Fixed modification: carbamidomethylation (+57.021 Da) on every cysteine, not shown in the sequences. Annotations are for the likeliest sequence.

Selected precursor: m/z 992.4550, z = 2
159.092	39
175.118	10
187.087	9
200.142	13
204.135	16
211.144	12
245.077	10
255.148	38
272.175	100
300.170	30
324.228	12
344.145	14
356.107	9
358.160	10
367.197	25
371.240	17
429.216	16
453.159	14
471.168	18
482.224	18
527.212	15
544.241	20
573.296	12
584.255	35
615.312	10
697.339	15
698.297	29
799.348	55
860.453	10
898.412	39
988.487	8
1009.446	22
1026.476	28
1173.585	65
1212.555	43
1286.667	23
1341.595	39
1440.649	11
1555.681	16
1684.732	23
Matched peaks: y2 +GK = 204.135; y3 +Y = 367.197; y4 +D = 482.224; y6 +SE = 698.297; y7 +T = 799.348; y8 +V = 898.412; y9 +Q = 1026.476; y10 +W = 1212.555; y11 +E = 1341.595; y12 +V = 1440.649; y13 +D = 1555.681; y14 +E = 1684.732; b2 +WL = 300.170; b3 +E = 429.216; b4 +D = 544.241; y9-NH3 = 1009.446; a2 = 272.175; ED internal = 245.077; EDV internal = 344.145; LED internal = 358.160; immonium W = 159.092
Match: WLEDVEWQVTSEDYGK
Posterior probability: 99%
Mods: none; Theoretical neutral mass: 1982.8898 Da; Precursor mass error: +2.9 ppm; Share of listed intensity explained: 64%; Protein match: Spectrin alpha chain, erythrocytic 1 (SPTA1, P02549); Protein positions: 702-717; Species: Homo sapiens; Residues the ladder does not order: W1-L2, S11-E12, G15-K16

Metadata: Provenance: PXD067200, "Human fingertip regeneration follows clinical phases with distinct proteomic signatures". The sample comes from Homo sapiens. Digestion: trypsin. Acquired on Q Exactive HF.